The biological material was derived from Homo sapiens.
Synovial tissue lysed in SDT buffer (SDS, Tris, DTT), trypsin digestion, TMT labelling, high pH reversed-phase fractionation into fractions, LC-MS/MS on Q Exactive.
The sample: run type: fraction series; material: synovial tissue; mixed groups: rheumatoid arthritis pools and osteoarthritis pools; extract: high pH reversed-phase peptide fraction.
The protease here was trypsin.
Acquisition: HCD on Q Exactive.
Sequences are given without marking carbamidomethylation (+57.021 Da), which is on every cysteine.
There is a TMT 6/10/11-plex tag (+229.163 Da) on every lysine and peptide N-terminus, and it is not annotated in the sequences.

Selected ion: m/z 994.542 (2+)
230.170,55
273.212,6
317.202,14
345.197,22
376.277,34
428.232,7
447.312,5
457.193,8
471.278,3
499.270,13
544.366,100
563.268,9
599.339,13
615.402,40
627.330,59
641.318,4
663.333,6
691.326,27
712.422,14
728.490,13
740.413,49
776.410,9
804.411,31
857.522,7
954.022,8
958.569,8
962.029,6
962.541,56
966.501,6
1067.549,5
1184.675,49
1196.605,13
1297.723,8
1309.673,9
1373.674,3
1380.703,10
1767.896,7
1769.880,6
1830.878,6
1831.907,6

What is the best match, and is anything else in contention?
DM[+15.9949]AQLPETEIAPAK 99%

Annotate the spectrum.
whole tag at 230.17, a1 at 317.20, b1 at 345.20, y1 at 376.28, b2-CH4SO at 428.23, y2 at 447.31, int PETE at 457.19, y7-NH3++ at 471.28, b3-CH4SO at 499.27, y3 at 544.37, b3 at 563.27, y4 at 615.40, b4-CH4SO at 627.33, a4 at 663.33, b4 at 691.33, y5 at 728.49, y12-NH3++ at 740.41, b5 at 804.41, y6 at 857.52, y7 at 958.57, parent-CH4SO++ at 962.54, b8-CH4SO at 1067.55, y9 at 1184.68, b9-CH4SO at 1196.61, b10-CH4SO at 1309.67, b10 at 1373.67

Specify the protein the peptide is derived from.
Microtubule-associated protein 4 (MAP4, P27816), residues 477 to 490.

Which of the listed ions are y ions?
y1, y2, y3, y4, y5, y6, y7 and y9.

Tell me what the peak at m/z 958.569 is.
The peak at m/z 958.569 is the ion y7, which here means the last 7 residues (TEIAPAK), charge 1+.

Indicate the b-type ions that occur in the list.
b1, b3, b4, b5 and b10.